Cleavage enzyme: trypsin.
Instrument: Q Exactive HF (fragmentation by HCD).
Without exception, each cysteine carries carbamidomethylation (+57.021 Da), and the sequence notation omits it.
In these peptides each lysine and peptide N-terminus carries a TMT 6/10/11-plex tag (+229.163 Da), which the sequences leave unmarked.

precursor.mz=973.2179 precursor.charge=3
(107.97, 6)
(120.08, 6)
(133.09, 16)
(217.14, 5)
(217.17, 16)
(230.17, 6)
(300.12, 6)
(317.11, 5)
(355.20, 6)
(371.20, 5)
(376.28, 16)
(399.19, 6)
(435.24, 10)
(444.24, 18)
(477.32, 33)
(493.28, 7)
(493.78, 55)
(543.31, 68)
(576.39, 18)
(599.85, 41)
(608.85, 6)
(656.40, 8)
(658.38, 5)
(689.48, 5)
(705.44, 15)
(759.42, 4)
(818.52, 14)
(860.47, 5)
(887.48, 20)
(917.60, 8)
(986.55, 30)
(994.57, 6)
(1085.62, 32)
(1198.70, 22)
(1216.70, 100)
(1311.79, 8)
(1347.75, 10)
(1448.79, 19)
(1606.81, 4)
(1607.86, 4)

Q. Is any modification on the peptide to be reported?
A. Negative.

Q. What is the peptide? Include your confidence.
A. LNSNTQVVLLSATMPSDVLEVTK
Chance of being right: 99%

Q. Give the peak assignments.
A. 230.17 [tag ion]; 300.12 [int. PSD]; 376.28 [y1]; 399.19 [int. PSDV]; 477.32 [y2]; 576.39 [y3]; 599.85 [y9-H2O^2]; 608.85 [y9^2]; 658.38 [b4]; 705.44 [y4]; 759.42 [b5]; 818.52 [y5]; 887.48 [b6]; 986.55 [b7]; 1085.62 [b8]; 1198.70 [b9]; 1216.70 [y9]; 1311.79 [b10]; 1347.75 [y10]; 1448.79 [y11]

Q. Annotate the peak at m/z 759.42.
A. The ion at m/z 759.42 is b5, corresponding to the first 5 residues (LNSNT), charge 1+.

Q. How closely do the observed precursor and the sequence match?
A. Compared with the calculated m/z (973.2155), the error amounts to +2.4 ppm.

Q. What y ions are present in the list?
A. y1, y2, y3, y4, y5, y9, y10 and y11.